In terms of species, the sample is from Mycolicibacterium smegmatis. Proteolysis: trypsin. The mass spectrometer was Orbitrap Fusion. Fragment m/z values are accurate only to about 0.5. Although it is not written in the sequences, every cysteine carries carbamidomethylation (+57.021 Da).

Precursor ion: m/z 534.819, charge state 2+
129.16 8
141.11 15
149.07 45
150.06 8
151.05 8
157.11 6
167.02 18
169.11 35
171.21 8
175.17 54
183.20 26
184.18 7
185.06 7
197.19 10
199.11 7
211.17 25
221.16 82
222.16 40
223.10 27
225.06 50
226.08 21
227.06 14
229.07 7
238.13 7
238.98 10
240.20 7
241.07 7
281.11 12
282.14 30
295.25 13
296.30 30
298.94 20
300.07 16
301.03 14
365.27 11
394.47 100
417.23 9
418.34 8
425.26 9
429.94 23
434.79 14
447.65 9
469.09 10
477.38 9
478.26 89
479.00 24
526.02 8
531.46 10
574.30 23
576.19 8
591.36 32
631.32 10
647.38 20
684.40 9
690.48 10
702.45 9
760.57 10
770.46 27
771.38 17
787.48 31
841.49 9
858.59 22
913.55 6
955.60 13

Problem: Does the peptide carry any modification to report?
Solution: No reportable modification.

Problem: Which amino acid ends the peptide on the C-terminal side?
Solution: The residue is arginine (R).

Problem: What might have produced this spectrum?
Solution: LPAPVPYRR
Estimated probability: 99%

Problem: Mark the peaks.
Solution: 394.47 [y6 2+]; 478.26 [b5 or y8 2+]; 175.17 [y1]; 591.36 [y4]; 787.48 [y6]; 296.30 [y4 2+]; 282.14 [b3]; 770.46 [y6-NH3]; 183.20 [a2]; 211.17 [b2]; 429.94 [y7 2+]; 574.30 [y4-NH3]; 858.59 [y7]; 771.38 [y6-NH3 isotope]; 955.60 [y8]; 690.48 [y5]; 841.49 [y7-NH3]; 526.02 [parent-H2O 2+]; 157.11 [y1-H2O]

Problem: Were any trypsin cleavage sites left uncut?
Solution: n = 1; after R8.

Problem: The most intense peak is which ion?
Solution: The peak at m/z 394.47 belongs to y6 2+, i.e. the last 6 residues (PVPYRR), charge 2+.

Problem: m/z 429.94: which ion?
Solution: The peak at m/z 429.94 belongs to y7 2+, i.e. the last 7 residues (APVPYRR), charge 2+.

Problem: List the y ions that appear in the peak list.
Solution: y1, y4, y5, y6, y7 and y8.